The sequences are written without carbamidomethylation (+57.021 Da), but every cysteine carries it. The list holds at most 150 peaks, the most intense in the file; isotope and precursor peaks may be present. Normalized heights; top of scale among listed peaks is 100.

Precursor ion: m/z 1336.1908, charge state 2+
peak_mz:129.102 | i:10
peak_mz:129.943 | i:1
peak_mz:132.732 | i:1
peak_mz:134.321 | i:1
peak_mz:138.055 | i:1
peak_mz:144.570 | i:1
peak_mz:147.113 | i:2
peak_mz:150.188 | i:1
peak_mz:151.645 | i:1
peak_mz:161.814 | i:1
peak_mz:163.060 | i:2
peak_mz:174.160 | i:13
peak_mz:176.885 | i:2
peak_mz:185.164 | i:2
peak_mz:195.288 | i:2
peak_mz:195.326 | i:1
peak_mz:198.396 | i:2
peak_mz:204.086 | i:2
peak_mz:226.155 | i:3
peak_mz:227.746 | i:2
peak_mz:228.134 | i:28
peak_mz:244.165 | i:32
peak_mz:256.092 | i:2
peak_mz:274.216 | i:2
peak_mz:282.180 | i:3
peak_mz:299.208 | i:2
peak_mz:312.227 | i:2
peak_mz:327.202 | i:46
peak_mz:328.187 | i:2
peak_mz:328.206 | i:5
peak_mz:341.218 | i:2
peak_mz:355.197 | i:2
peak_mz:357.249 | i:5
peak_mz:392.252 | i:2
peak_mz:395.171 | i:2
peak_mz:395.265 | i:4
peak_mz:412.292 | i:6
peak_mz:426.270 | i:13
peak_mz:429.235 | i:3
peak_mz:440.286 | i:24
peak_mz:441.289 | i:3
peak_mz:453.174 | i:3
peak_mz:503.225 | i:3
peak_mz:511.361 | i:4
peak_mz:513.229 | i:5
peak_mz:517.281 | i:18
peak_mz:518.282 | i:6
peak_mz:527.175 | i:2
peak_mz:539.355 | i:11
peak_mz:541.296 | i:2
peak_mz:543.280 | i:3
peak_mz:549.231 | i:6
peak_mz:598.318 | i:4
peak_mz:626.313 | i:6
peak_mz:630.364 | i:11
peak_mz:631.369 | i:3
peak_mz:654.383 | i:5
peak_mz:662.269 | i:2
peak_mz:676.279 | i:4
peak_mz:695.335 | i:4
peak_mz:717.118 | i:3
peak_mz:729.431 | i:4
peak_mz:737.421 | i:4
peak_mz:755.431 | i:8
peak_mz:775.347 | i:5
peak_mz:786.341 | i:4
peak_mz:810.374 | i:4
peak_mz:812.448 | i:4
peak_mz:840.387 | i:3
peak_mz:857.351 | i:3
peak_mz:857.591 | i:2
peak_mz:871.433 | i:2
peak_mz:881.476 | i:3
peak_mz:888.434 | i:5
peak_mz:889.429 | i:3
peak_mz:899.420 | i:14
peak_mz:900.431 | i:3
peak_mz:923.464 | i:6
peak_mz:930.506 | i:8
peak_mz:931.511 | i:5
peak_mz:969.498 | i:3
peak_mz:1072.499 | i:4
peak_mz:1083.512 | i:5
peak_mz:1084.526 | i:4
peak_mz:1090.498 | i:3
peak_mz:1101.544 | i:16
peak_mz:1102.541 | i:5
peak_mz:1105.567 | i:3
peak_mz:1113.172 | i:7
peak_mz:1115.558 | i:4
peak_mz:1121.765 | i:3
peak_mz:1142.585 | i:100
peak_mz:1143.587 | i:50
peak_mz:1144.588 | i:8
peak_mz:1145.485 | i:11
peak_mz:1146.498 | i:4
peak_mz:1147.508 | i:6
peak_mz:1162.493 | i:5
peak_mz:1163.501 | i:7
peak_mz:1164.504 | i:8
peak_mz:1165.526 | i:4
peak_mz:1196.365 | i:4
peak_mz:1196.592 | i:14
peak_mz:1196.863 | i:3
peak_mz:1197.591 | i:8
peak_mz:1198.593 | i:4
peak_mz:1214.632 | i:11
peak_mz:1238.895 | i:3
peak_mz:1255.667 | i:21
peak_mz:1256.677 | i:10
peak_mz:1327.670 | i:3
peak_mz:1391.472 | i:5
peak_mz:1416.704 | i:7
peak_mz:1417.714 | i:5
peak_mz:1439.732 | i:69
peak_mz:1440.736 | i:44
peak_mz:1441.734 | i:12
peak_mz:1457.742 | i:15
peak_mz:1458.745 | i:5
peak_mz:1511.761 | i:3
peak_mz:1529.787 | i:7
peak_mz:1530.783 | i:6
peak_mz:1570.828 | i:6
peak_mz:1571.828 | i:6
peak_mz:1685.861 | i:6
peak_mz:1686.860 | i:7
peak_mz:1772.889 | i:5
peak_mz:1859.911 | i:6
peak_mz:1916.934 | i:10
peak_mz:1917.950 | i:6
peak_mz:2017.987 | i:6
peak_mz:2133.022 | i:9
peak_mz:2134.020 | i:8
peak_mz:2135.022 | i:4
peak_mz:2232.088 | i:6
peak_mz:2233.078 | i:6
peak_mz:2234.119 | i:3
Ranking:
- LNVIVDTGSSDLW(ox)IPDSNVICIPK - 0.90
PTMs: oxidation on W13
Elemental formula: C118H191N29O39S
Bond coverage: 20 of 23
Protein match: Secreted aspartic protease 5 (SAP5, P43094)
Position in protein: 103-126
Measured neutral mass: 2670.367 Da
Stretches of unproven order: L1-N2, P15-D16, S17-N18
Peak assignments:
y1	147.113
y2	244.165
y3	357.249
y4	517.281
y5	630.364
y6	729.431
y8	930.506
y10	1142.585
y11	1255.667
y12	1457.742
y13	1570.828
y14	1685.861
y15	1772.889
y16	1859.911
y17	1916.934
y18	2017.987
y19	2133.022
y20	2232.088
b2	228.134
b3	327.202
b4	440.286
b5	539.355
b6	654.383
b7	755.431
b8	812.448
b11	1101.544
b12	1214.632
b13	1416.704
b14	1529.787
y1-H2O	129.102
y2-H2O	226.155
y12-H2O	1439.732
b7-H2O	737.421
b9-H2O	881.476
b10-NH3	969.498
b14-H2O	1511.761
a3	299.208
a4	412.292
a5	511.361
p-NH3++	1327.670
int. VIV	312.227
int. IVD	328.187
int. NVIV	426.270
int. IVDT	429.235
int. PDSNV	513.229
int. PDSNVI	626.313
b3 M+1	328.206
b4 M+1	441.289
y4 M+1	518.282
y5 M+1	631.369
y8 M+1	931.511
b11 M+1	1102.541
y10 M+1	1143.587
y10 M+2	1144.588
y11 M+1	1256.677
b13 M+1	1417.714
y12-H2O M+1	1440.736
y12-H2O M+2	1441.734
y12 M+1	1458.745
b14 M+1	1530.783
y13 M+1	1571.828
y14 M+1	1686.860
y17 M+1	1917.950
y19 M+1	2134.020
y19 M+2	2135.022
y20 M+1	2233.078

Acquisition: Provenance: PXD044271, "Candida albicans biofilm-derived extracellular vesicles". The sample material stems from Candida albicans. The sample: strain: SC5314; material: biofilm-derived extracellular vesicles; medium: RPMI 1640 with HEPES; time: 48 h biofilm growth. Digestion was done with trypsin. The spectra were recorded on Q Exactive HF.